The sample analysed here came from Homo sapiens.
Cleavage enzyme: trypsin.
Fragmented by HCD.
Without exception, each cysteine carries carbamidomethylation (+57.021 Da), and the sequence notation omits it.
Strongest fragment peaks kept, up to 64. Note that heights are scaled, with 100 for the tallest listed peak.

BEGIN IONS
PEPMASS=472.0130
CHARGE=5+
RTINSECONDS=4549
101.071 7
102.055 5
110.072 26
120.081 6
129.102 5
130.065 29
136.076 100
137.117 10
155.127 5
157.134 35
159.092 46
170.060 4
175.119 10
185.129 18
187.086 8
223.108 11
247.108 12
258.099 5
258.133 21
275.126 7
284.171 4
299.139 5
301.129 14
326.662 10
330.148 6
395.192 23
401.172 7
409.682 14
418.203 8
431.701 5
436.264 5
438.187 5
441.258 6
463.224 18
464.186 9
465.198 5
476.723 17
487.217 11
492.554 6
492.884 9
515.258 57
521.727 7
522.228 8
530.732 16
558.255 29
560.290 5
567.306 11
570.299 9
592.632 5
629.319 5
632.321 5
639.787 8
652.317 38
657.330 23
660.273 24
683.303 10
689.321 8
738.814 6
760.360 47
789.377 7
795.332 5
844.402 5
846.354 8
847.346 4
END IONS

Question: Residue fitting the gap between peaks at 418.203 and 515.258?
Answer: That is a gap of 97.055, so it matches proline (P) (residue mass 97.053).

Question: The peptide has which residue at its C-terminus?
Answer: Arginine, written R.

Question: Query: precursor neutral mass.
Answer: 2355.029 Da, i.e. (m/z − 1.00728) × 5.

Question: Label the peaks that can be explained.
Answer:
y1 +R: 175.119
y3 +QD: 418.203
y4 +P: 515.258
y4^2+: 258.133
y5 +H: 652.317
y5^2+: 326.662
y6 +H: 789.377
y6^2+: 395.192
y7^2+ +Y: 476.723
y8^2+ +Y: 558.255
y9^2+ +Y: 639.787
y10^2+ +S: 683.303
y11-17^2+: 738.814
b5-17: 660.273
b5-18^2+: 330.148
b6-17: 846.354
b7-18^2+: 487.217
b8-18^2+: 530.732
a1: 101.071
int. HH: 275.126
int. YH: 301.129
int. YHH: 438.187
imm. H: 110.072
imm. Y: 136.076
imm. W: 159.092

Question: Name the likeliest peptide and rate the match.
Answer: {"QYNRDWQSYYYHHPQDR": "confident, 99%"}

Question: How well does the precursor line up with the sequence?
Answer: The mass error is +3.4 ppm, as the calculated m/z is 472.0114.

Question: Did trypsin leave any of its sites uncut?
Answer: Missed sites: 1, after R4.

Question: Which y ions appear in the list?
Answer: y1, y3, y4, y5, y6, y7, y8, y9 and y10.

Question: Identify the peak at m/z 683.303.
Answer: m/z 683.303, ion y10^2+, the last 10 residues (SYYYHHPQDR), charge 2+.